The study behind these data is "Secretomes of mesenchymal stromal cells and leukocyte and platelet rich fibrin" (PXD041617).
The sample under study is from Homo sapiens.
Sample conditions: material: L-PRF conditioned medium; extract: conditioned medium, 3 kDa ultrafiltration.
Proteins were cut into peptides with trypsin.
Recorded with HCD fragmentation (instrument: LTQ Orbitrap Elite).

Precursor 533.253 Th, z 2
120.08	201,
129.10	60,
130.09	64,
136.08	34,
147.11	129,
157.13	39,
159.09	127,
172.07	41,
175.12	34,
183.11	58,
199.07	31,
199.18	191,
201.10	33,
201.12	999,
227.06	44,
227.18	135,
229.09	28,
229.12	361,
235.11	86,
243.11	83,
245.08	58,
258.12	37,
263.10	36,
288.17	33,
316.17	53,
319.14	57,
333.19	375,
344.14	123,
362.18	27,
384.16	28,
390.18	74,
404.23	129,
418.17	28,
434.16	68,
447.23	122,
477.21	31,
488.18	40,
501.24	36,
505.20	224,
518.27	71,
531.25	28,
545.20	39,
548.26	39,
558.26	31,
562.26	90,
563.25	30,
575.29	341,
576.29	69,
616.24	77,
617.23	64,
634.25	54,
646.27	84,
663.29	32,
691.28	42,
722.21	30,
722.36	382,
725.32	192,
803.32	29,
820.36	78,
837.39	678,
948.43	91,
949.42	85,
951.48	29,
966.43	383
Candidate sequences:
1. VEDFGNAWK - very strong
Modified residues: none
Cleavages seen: 8 of 8
Source protein: von Willebrand factor (VWF, P04275)
Position in protein: 546-554
Species: Homo sapiens
Measured neutral mass: 1064.491 Da
Peak labels: 120.08 (immonium F) | 129.10 (y(1)-H2O+) | 130.09 (y(1)-NH3+) | 147.11 (y(1)+) | 159.09 (immonium W) | 172.07 (internal GN) | 201.12 (a(2)+) | 227.06 (internal ED-H2O) | 229.12 (b(2)+) | 235.11 (internal DF-CO) | 243.11 (internal GNA) | 245.08 (internal ED) | 258.12 (internal AW) | 263.10 (internal DF) | 316.17 (y(2)-NH3+) | 319.14 (internal FGN) | 333.19 (y(2)+) | 344.14 (b(3)+) | 390.18 (internal FGNA) | 404.23 (y(3)+) | 434.16 (internal DFGN) | 501.24 (y(4)-NH3+) | 518.27 (y(4)+) | 558.26 (y(5)-NH3+) | 575.29 (y(5)+) | 722.36 (y(6)+) | 820.36 (y(7)-NH3+) | 837.39 (y(7)+) | 966.43 (y(8)+)